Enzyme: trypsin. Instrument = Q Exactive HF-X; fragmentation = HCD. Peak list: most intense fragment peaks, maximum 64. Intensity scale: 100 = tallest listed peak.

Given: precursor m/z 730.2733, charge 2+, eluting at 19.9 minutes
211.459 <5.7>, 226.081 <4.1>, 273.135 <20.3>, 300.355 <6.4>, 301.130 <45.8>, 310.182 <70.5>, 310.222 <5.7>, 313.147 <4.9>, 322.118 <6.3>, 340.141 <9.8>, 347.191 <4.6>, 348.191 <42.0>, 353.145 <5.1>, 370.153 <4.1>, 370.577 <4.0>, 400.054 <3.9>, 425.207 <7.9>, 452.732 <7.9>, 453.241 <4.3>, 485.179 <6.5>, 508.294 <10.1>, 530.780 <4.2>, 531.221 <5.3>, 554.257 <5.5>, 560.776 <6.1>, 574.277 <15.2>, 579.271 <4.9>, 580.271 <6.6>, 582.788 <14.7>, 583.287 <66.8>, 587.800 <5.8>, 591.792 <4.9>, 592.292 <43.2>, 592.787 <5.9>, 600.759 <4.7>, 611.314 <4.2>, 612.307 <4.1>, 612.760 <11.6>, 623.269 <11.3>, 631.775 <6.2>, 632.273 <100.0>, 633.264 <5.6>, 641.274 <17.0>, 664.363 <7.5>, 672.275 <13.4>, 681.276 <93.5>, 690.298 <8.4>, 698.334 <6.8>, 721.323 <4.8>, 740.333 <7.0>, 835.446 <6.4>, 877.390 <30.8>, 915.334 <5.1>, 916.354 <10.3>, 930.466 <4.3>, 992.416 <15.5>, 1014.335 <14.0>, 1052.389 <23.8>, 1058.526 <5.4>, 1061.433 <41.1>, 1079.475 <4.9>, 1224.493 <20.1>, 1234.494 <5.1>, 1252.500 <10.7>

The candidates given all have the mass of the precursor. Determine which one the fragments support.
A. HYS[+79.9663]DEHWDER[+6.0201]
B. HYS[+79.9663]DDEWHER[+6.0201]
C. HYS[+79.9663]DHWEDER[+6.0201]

Option C: HYS[+79.9663]DHWEDER[+6.0201]. Matched b and y ion counts: 5 for A, 4 for B and 7 for C.

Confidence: confident, 99%
Annotated peaks: 273.135 (a2), 301.130 (b2), 310.182 (y2), 370.153 (b3-H3PO4), 425.207 (y3), 485.179 (b4-H3PO4), 531.221 (y8-H3PO4²⁺), 554.257 (y4), 612.760 (y9-H3PO4²⁺), 740.333 (y5), 877.390 (y6), 992.416 (y7), 1052.389 (b8-H3PO4), 1061.433 (y8-H3PO4), 1224.493 (y9-H3PO4)